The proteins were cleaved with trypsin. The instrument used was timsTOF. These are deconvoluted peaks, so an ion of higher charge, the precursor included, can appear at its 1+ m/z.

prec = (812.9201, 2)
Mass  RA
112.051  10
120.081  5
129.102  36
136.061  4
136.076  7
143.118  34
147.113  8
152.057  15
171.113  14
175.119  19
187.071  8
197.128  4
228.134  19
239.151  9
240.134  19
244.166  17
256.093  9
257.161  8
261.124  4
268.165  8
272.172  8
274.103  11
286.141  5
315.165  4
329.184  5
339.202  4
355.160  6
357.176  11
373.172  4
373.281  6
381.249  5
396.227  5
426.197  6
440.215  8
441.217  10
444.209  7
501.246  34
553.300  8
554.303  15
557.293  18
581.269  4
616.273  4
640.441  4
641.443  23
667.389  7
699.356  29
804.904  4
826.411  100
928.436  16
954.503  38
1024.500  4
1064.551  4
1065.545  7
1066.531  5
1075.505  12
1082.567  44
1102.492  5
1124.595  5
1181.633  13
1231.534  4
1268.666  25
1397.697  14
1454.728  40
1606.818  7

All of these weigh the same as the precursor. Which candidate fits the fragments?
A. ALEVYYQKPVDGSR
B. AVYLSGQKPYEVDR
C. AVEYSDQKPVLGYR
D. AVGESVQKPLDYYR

D.

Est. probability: 0.99
Labelled peaks: immonium Y = 136.076; a2 = 143.118; b2 = 171.113; y1 = 175.119; int(GE) = 187.071; b3 = 228.134; int(GES-H2O) = 256.093; int(QK) = 257.161; int(GES) = 274.103; int(VGE) = 286.141; int(SVQ) = 315.165; a4 = 329.184; b4 = 357.176; int(VGES) = 373.172; b5-H2O = 426.197; b5 = 444.209; y3 = 501.246; y4 = 616.273; y11^2 = 699.356; y6 = 826.411; y7 = 954.503; y8-H2O = 1064.551; y8-NH3 = 1065.545; y8 = 1082.567; b11 = 1124.595; y9 = 1181.633; y10 = 1268.666; y11 = 1397.697; y12 = 1454.728